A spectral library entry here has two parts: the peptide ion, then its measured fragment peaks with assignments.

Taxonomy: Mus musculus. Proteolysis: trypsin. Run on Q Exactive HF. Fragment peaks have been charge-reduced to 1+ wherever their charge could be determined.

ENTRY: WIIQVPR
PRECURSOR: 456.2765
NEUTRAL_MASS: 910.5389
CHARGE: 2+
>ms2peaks
147.1127 (rel. 2)
159.0917 (rel. 20) "imm(W)"
169.1338 (rel. 2) "int(VP-CO)"
170.0600 (rel. 20)
171.1490 (rel. 1)
175.1189 (rel. 4) "y1+"
187.0863 (rel. 6)
197.1284 (rel. 2) "int(VP)"
199.1804 (rel. 1)
200.1431 (rel. 6)
201.1233 (rel. 5)
215.1390 (rel. 1)
217.1071 (rel. 4)
227.1544 (rel. 4)
229.1185 (rel. 3)
242.1496 (rel. 3) "int(IQ)"
255.1483 (rel. 25) "y2-NH3+"
272.1754 (rel. 53) "y2+"
273.1578 (rel. 1)
283.1438 (rel. 5)
300.1708 (rel. 5) "b2+"
301.1873 (rel. 1)
354.2132 (rel. 2) "y3-NH3+"
366.1788 (rel. 1)
368.2335 (rel. 1)
371.2393 (rel. 7) "y3+"
448.2657 (rel. 3)
482.2713 (rel. 1) "y4-NH3+"
499.2986 (rel. 24) "y4+"
603.3228 (rel. 3)
612.3828 (rel. 100) "y5+"
622.3679 (rel. 2) "b5-H2O+"
644.3759 (rel. 4)
725.4670 (rel. 35) "y6+"
Posterior probability: 99%

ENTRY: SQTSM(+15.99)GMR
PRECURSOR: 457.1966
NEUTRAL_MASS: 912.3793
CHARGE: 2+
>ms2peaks
140.0245 (rel. 3)
140.0714 (rel. 3)
147.1131 (rel. 3)
147.7996 (rel. 4)
150.3897 (rel. 3)
156.0428 (rel. 3)
164.0335 (rel. 3)
165.8970 (rel. 3)
175.1191 (rel. 7) "y1+"
178.4178 (rel. 4)
181.0612 (rel. 19)
194.1429 (rel. 3)
199.0711 (rel. 3) "b2-NH3+"
212.9806 (rel. 3)
215.1598 (rel. 3)
216.0985 (rel. 19) "b2+"
241.5817 (rel. 3)
247.4411 (rel. 3)
251.5592 (rel. 4)
261.8480 (rel. 4)
277.2560 (rel. 4)
289.9859 (rel. 7)
363.1827 (rel. 7) "y3+"
365.0555 (rel. 8)
404.6756 (rel. 4) "y7-H2O++"
439.6791 (rel. 4)
466.8251 (rel. 4)
510.2180 (rel. 4) "y4+"
533.2501 (rel. 16) "y5-CH4SO+"
584.3802 (rel. 4)
597.2480 (rel. 20) "y5+"
601.3129 (rel. 5)
616.2882 (rel. 5)
634.2988 (rel. 100) "y6-CH4SO+"
698.2949 (rel. 52) "y6+"
895.1890 (rel. 5)
Posterior probability: 98%

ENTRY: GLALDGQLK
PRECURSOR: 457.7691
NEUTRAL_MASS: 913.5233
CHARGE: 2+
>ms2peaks
143.1180 (rel. 92) "a2+"
147.1129 (rel. 10) "y1+"
154.0499 (rel. 2)
157.1335 (rel. 26) "int(LA-CO)"
166.0609 (rel. 2)
171.1128 (rel. 59) "b2+"
173.1285 (rel. 4)
175.1190 (rel. 14)
183.1128 (rel. 2)
185.1283 (rel. 13) "int(LA)"
185.1649 (rel. 15)
190.0825 (rel. 2)
197.1286 (rel. 10)
200.1396 (rel. 4)
201.1231 (rel. 3) "int(LD-CO)"
207.1239 (rel. 4)
212.0917 (rel. 2)
213.1600 (rel. 9)
214.1185 (rel. 1)
226.1184 (rel. 3)
229.1180 (rel. 17) "int(LD)"
230.1293 (rel. 3)
231.1127 (rel. 10)
232.6241 (rel. 4)
235.0750 (rel. 2)
235.1191 (rel. 13)
239.0891 (rel. 14)
242.1499 (rel. 32) "b3+"
242.1865 (rel. 2) "y2-H2O+"
246.1450 (rel. 22)
246.6212 (rel. 7)
248.1396 (rel. 2)
260.1965 (rel. 14) "y2+"
288.2028 (rel. 4)
290.1371 (rel. 3)
300.1561 (rel. 1) "int(ALD)"
301.1144 (rel. 15) "int(DGQ)"
303.1662 (rel. 2)
312.1773 (rel. 3)
327.2036 (rel. 4)
328.1872 (rel. 3)
396.1866 (rel. 2)
414.1985 (rel. 9) "int(LDGQ)"
416.2612 (rel. 3)
445.2762 (rel. 30) "y4+"
490.2412 (rel. 2)
493.2181 (rel. 2)
499.2855 (rel. 2)
513.3136 (rel. 37)
529.3485 (rel. 2)
560.3040 (rel. 65) "y5+"
586.3940 (rel. 3)
624.3474 (rel. 2)
638.9839 (rel. 2)
642.3589 (rel. 6)
659.3120 (rel. 3)
673.3883 (rel. 56) "y6+"
714.4267 (rel. 6)
729.4943 (rel. 2)
744.4252 (rel. 100) "y7+"
815.3999 (rel. 3)
861.4329 (rel. 3)
1072.5188 (rel. 23)
1185.5985 (rel. 29)
Posterior probability: 99%